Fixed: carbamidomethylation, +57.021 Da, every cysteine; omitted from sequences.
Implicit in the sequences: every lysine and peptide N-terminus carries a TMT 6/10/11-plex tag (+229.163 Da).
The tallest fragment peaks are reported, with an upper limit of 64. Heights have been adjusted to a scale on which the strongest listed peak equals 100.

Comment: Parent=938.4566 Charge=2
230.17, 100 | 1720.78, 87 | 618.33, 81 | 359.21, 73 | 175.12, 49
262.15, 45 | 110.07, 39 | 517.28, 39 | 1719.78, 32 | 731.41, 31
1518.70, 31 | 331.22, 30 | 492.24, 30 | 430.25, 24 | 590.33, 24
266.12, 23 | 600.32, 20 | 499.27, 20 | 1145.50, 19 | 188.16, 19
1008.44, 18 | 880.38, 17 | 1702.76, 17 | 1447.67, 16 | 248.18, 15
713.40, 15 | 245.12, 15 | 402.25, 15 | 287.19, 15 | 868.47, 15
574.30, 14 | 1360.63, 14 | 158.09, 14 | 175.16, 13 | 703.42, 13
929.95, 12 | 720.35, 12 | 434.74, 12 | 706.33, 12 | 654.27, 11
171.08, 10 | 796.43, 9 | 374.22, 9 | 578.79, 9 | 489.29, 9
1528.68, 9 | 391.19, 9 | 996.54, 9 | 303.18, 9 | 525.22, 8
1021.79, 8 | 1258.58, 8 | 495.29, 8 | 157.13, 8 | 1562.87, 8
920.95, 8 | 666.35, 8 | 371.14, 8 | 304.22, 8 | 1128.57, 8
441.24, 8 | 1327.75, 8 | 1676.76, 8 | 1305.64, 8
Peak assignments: H immonium 110.07; y1-NH3 158.09; y1 175.12; tag ion 230.17; y2-NH3 245.12; y2 262.15; int(HQ) 266.12; a1 331.22; b1 359.21; y3 391.19; a2 402.25; b2 430.25; a3 489.29; y4 492.24; b3-H2O 499.27; b3 517.28; int(HQCV) 525.22; b8^2 578.79; a4 590.33; b4-H2O 600.32; b4 618.33; a5 703.42; b5-H2O 713.40; y6 720.35; b5 731.41; b6 868.47; y7 880.38; precursor-NH3^2 929.95; b7 996.54; y8 1008.44; y9 1145.50; y10 1258.58
Likeliest peptide: EASTIHQCVETESR - 0.99
Explained intensity: 65%; Cleavages seen: 12 of 13; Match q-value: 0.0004; Source protein: Acyl-coenzyme A synthetase ACSM2, mitochondrial (Acsm2, Q8K0L3); Protein's organism: Mus musculus; Neutral mass: 1874.899 Da

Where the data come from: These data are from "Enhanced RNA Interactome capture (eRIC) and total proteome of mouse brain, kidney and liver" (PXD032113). The sample originates from Mus musculus. Recorded for this sample: strain: C57BL/6J; genotype: wild type. Cleaved with trypsin. Measurements were performed with Orbitrap Fusion Lumos as the instrument.